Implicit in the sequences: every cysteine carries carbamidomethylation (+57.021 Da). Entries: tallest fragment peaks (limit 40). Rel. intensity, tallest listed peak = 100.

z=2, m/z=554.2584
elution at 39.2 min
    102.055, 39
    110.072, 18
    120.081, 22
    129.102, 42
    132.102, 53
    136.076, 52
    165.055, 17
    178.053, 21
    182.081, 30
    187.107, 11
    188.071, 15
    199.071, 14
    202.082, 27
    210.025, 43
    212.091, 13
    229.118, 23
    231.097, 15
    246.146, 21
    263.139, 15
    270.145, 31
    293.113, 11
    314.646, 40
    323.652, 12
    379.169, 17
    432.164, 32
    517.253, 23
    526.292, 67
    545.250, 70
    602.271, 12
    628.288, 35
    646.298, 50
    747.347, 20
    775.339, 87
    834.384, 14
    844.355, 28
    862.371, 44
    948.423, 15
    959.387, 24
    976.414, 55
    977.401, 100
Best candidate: RDCLTESNL
Match probability: 0.99
PTMs: only the fixed ones
Chemical formula: C43H74N14O18S
Error: -0.3 ppm
Share of listed intensity explained: 57%
Cleavages seen: 6 of 8
From protein: Protein-glutamine gamma-glutamyltransferase 2 (TGM2, P21980)
Organism: Homo sapiens
Residues the ladder does not order: R1-C3
Peak annotations: 102.055 is imm. E; 132.102 is y1; 202.082 is int. SN; 229.118 is y2-NH3; 231.097 is int. TE; 246.146 is y2; 314.646 is b5-H2O 2+; 323.652 is b5 2+; 379.169 is b6-H2O 2+; 432.164 is b3; 517.253 is a4; 545.250 is b4; 628.288 is b5-H2O; 646.298 is b5; 747.347 is a6; 775.339 is b6; 844.355 is b7-H2O; 862.371 is b7; 948.423 is a8; 959.387 is b8-NH3; 976.414 is b8

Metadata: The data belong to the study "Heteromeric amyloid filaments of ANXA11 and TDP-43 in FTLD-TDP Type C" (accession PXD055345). The sample was taken from Homo sapiens. Conditions of this sample: material: prefrontal cortex, sarkosyl-insoluble filament extract; clinical group: FTLD-TDP type C; extract: sarkosyl-insoluble, chymotrypsin digest; fraction: 1. The protein sample was treated with chymotrypsin for digestion. Mass spectrometer: Q Exactive Plus. Fragmentation method: HCD.